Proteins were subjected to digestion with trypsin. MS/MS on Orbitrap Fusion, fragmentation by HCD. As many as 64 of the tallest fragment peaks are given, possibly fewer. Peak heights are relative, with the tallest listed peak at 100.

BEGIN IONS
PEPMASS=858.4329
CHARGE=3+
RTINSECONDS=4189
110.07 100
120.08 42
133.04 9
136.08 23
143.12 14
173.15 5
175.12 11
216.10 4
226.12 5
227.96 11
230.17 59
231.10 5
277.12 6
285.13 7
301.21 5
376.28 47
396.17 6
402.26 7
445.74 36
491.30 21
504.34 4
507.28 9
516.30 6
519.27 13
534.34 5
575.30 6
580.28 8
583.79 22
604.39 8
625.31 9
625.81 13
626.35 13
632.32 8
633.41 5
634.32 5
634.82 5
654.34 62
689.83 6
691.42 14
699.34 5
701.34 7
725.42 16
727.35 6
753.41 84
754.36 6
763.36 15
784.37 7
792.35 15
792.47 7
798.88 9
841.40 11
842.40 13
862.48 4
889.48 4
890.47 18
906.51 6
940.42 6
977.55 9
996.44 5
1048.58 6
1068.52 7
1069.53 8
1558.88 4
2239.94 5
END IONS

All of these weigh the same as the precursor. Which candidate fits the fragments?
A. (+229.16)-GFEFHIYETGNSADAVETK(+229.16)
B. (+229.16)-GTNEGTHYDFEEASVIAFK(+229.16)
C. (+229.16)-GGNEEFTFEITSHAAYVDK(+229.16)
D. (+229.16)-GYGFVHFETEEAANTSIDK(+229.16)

Pick D, (+229.16)-GYGFVHFETEEAANTSIDK(+229.16).

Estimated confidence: 99%
Fragment annotation: Imm-H 110.07, b5 753.41, b4 654.34, cleaved tag 230.17, y1 376.28, Imm-F 120.08, b6 2+ 445.74, Imm-Y 136.08, b8 2+ 583.79, y2 491.30, b6 890.47, a5 725.42, b11 2+ 763.36, y4 691.42, b9-H2O 2+ M+1 625.81, a4 626.35, b7 2+ 519.27, b9-H2O 2+ 625.31, y7 977.55, b12 2+ 798.88, b3 507.28, y3 604.39, y5 792.47, int HF 285.13, y6 906.51, y8 1048.58, int FE 277.12, b11-H2O 2+ 754.36, b10-H2O 2+ 689.83, b9 2+ M+1 634.82, b9 2+ 634.32, int ET 231.10, a6 862.48, y6-NH3 889.48, int NT 216.10